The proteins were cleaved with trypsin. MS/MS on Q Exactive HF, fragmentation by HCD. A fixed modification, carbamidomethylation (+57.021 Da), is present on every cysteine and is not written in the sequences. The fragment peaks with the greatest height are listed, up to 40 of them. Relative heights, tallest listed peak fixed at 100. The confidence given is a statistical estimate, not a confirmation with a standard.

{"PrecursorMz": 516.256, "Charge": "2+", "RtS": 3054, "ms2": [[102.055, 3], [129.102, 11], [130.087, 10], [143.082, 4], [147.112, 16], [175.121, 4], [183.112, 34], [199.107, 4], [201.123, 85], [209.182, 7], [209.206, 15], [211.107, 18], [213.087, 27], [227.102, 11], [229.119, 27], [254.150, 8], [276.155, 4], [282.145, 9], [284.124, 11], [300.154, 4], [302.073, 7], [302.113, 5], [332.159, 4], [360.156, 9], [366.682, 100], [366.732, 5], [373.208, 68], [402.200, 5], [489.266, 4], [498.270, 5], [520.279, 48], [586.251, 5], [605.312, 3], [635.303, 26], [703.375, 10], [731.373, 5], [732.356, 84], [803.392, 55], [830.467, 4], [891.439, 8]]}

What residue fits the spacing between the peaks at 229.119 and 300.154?
It works out to 71.035, which fits alanine (A) (residue mass 71.037).

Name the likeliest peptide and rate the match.
  EVAPDFPEK (high)

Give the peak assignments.
147.112	y1
276.155	y2
373.208	y3
520.279	y4
635.303	y5
732.356	y6
366.682	y6^2
803.392	y7
402.200	y7^2
229.119	b2
300.154	b3
129.102	y1-H2O
130.087	y1-NH3
211.107	b2-H2O
282.145	b3-H2O
102.055	a1
201.123	a2
199.107	internal PE-CO
213.087	internal PD
227.102	internal PE
284.124	internal APD
360.156	internal PDF
586.251	internal PDFPE

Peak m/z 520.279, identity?
m/z 520.279 represents y4, namely the last 4 residues (FPEK), charge 1+.

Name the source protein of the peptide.
HD domain-containing protein (BSQ49_02470, A0A3Q8CCE5, Liquorilactobacillus hordei), residues 135 to 143.